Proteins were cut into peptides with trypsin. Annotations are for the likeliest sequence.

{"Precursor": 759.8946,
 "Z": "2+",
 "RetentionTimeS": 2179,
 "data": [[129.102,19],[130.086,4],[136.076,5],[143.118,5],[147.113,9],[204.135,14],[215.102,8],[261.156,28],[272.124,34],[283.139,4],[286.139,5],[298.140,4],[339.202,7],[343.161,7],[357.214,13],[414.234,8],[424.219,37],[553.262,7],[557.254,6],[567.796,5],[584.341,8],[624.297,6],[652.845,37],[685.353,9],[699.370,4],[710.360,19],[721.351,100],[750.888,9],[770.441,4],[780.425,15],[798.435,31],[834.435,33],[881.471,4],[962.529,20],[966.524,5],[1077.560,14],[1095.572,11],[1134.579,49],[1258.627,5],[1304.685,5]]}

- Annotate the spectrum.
  721.351: y7 | 1134.579: y11 | 424.219: y4 | 652.845: y13 2+ | 272.124: b3 | 834.435: y8 | 798.435: b8 | 261.156: y3 | 962.529: y9 | 710.360: y14 2+ | 129.102: y1-H2O | 780.425: b8-H2O | 1077.560: y10 | 204.135: y2 | 357.214: int DKL | 1095.572: b11 | 147.113: y1 | 750.888: prec-H2O 2+ | 685.353: b7 | 215.102: b2 | 414.234: int LGDK | 553.262: y5 | 343.161: int DGLG | 624.297: y6 | 557.254: b6 | 136.076: imm. Y | 286.139: int DGL | 1304.685: y13 | 1258.627: b12 | 567.796: y11 2+ | 966.524: b10 | 298.140: int PAE | 770.441: a8 | 130.086: y1-NH3

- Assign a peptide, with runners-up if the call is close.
  VDGLGDKLPAEYGGK [0.99]

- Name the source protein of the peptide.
  Phosphatidylinositol transfer protein SFH5 (SMACR_03640, A0A8S8ZAY3), residues 333 to 347.

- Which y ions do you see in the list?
  y1, y2, y3, y4, y5, y6, y7, y8, y9, y10, y11, y13 and y14.

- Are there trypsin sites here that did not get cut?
  1 missed: after K7.

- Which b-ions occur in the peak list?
  b2, b3, b6, b7, b8, b10, b11 and b12.